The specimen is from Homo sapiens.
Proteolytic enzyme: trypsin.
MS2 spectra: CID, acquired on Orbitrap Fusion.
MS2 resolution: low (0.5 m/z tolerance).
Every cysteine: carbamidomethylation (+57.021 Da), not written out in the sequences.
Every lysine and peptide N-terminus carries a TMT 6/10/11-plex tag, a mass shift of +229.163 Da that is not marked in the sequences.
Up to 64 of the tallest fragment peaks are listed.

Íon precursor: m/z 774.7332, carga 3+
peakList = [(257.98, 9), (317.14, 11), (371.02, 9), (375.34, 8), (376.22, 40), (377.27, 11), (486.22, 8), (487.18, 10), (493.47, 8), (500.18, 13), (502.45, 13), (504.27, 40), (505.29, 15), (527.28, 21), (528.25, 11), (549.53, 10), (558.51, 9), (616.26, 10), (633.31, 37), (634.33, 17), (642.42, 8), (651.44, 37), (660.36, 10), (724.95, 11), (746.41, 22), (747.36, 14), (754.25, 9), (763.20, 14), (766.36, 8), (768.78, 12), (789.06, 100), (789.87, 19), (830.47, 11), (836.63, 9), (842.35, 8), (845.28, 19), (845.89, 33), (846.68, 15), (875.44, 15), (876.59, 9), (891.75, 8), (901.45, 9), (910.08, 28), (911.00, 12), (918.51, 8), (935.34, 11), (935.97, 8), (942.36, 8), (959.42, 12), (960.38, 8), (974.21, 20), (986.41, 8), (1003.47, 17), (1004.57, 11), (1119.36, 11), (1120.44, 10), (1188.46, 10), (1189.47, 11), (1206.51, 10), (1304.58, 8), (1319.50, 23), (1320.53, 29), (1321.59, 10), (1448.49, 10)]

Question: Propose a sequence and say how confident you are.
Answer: SPISTDECSIQELEQK
Confidence: 99%

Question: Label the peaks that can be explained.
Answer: b1 317.14, y1 376.22, y1 isotope 377.27, y2-H2O 486.22, y6^2 502.45, y2 504.27, y2 isotope 505.29, b3 527.28, y3-NH3 616.26, y3 633.31, y3 isotope 634.33, b10-H2O^2 651.44, b10^2 660.36, y4 746.41, y4 isotope 747.36, parent-H2O^3 768.78, b12^2 789.06, b6 830.47, b13^2 845.89, y5 875.44, y5 isotope 876.59, b14^2 910.08, b7 959.42, b7 isotope 960.38, b15^2 974.21, y6-NH3 986.41, y6 1003.47, y6 isotope 1004.57, b8 1119.36, b8 isotope 1120.44, b9-H2O 1188.46, b9 1206.51, b10 1319.50

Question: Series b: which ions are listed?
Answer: b1, b3, b6, b7, b8, b9, b10, b12, b13, b14 and b15.

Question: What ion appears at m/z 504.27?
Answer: The signal at m/z 504.27 is annotated y2: the last 2 residues (QK), charge 1+.